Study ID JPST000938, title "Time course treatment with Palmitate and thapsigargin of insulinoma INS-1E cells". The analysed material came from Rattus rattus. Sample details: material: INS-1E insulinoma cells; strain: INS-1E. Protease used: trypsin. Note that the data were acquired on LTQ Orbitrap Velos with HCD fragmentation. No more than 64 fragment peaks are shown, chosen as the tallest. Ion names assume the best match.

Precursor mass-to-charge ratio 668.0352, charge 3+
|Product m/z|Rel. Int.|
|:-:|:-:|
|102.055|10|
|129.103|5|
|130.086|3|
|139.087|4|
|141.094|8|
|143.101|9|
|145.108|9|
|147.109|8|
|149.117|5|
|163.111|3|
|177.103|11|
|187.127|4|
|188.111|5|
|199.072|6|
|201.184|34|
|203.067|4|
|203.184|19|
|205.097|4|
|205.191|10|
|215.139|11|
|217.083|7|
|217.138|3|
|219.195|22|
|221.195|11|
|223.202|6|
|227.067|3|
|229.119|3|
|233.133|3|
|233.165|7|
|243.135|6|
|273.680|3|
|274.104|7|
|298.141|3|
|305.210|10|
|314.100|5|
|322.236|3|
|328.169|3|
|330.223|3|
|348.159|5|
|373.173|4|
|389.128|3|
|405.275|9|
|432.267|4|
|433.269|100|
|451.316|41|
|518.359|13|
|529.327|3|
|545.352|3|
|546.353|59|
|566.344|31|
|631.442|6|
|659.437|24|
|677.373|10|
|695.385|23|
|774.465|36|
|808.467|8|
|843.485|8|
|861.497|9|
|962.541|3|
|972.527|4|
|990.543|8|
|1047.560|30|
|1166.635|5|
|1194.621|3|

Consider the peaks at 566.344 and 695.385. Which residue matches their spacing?
Delta = 129.041; match: glutamate (E) (residue mass 129.043).

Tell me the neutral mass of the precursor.
2001.084 Da, from (m/z − 1.00728) × 3.

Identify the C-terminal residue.
Lysine, written K.

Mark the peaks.
102.055 = imm. E, 177.103 = GF-CO internal, 199.072 = SE-H2O internal, 203.067 = DS internal, 205.097 = GF internal, 215.139 = LE-CO internal, 217.083 = SE internal, 229.119 = LD internal, 243.135 = LE internal, 274.104 = SEG internal, 305.210 = intact tag, 389.128 = DSEG internal, 405.275 = a1+, 433.269 = b1+, 451.316 = y1+, 518.359 = a2+, 529.327 = b2-NH3+, 546.353 = b2+, 566.344 = y2+, 631.442 = a3+, 659.437 = b3+, 677.373 = y3-H2O+, 695.385 = y3+, 774.465 = b4+, 808.467 = y4+, 843.485 = b5-H2O+, 861.497 = b5+, 962.541 = a6+, 972.527 = b6-H2O+, 990.543 = b6+, 1047.560 = b7+, 1166.635 = a8+, 1194.621 = b8+

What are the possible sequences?
#1 (+304.21)-QLLDSEGFLEDK(+304.21) 99%

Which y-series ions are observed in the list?
y1, y2, y3 and y4.